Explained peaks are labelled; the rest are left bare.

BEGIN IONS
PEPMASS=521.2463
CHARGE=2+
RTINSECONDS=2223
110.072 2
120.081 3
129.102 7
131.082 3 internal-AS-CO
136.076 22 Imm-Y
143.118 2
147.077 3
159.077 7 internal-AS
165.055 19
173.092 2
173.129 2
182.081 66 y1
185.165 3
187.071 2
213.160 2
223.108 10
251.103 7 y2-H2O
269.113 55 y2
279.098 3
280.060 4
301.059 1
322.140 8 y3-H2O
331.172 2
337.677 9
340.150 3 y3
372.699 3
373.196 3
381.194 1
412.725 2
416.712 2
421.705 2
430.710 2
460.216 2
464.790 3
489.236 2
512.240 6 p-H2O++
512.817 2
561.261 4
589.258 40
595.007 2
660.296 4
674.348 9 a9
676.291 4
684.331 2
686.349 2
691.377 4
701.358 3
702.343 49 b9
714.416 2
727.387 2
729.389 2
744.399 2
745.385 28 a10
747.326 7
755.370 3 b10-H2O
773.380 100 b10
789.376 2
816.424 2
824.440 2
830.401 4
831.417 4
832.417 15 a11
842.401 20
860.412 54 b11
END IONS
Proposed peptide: GAAASVSASASY
Est. probability: 0.90
Other contenders: SSREEIASY, 0.05
Different peptides fit this precursor.
Calculated mass: 1040.4775 Da
Cleavages seen: 3 of 11
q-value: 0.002
Species: Homo sapiens
Order not fixed by the main ion series: G1-S9

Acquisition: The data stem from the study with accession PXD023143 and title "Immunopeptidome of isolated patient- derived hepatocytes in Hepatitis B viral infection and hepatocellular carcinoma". Sample species: Homo sapiens. Conditions of this sample: extract: HLA-I bound peptides (immunoprecipitation). Was there a digestion step? No, the peptides were measured without protease treatment. The fragmentation method was HCD, and the measurements were made on Orbitrap Fusion Lumos.